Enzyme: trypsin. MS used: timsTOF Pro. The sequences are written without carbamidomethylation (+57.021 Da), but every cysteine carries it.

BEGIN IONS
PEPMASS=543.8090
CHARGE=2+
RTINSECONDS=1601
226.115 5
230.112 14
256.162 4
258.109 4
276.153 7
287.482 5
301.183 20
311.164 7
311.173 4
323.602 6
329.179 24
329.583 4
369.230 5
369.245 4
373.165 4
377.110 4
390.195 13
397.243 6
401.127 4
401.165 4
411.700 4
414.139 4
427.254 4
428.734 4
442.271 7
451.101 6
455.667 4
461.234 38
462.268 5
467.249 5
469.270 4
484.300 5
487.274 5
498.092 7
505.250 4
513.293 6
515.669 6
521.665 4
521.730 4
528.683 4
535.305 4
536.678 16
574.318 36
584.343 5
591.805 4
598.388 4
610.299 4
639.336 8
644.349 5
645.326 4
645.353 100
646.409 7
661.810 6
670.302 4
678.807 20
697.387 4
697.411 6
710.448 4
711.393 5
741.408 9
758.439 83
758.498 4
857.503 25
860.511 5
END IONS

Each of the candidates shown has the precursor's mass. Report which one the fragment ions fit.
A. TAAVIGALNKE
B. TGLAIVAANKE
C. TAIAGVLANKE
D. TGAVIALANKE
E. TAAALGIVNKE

Candidate D.

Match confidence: 99%
Interpreted peaks: 230.112 is b3, 256.162 is ALA internal, 276.153 is y2, 301.183 is a4, 311.173 is b4-H2O, 329.179 is b4, 369.245 is IALA internal, 373.165 is y3-NH3, 390.195 is y3, 442.271 is b5, 461.234 is y4, 513.293 is b6, 574.318 is y5, 645.353 is y6, 697.411 is b8, 741.408 is y7-NH3, 758.439 is y7, 857.503 is y8